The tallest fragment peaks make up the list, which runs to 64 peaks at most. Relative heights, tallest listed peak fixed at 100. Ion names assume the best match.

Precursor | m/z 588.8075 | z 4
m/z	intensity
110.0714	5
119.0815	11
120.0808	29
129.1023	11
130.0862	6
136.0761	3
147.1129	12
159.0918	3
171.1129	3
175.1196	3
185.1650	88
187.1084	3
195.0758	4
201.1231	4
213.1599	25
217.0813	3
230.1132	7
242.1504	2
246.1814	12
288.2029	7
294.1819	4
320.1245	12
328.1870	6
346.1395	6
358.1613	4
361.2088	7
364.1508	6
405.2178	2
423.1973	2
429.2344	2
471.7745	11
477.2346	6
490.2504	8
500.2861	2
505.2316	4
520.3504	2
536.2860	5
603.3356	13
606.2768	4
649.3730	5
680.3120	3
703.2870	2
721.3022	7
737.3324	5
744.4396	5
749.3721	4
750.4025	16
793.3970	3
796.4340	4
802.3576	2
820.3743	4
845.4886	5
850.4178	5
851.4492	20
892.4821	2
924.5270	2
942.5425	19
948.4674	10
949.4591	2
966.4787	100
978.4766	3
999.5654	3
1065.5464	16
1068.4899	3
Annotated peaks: y1 (147.1129), y2 (294.1819), y4 (520.3504), y6 (744.4396), y7 (845.4886), y8 (942.5425), y8 2+ (471.7745), b2 (230.1132), b7 (737.3324), b8 (850.4178), b9 (978.4766), y1-H2O (129.1023), y1-NH3 (130.0862), y8-H2O (924.5270), int. GAL (242.1504), int. FGD (320.1245), int. PTSH (423.1973), int. PTSHL (536.2860), immonium H (110.0714), immonium F (120.0808)
Match: TQANH[Carbamidomethyl]GALQFGDIPTSHLLFK
Posterior probability: 65%

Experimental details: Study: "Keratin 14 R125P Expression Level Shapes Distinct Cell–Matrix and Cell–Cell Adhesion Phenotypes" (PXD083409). Source organism: Homo sapiens. Sample conditions: material: integrin adhesion complexes from keratinocytes; time: 72 h culture; extract: DTBP-crosslinked integrin adhesion complex isolation, in-gel trypsin digestion. The protease here was trypsin. Instrument: Q Exactive HF.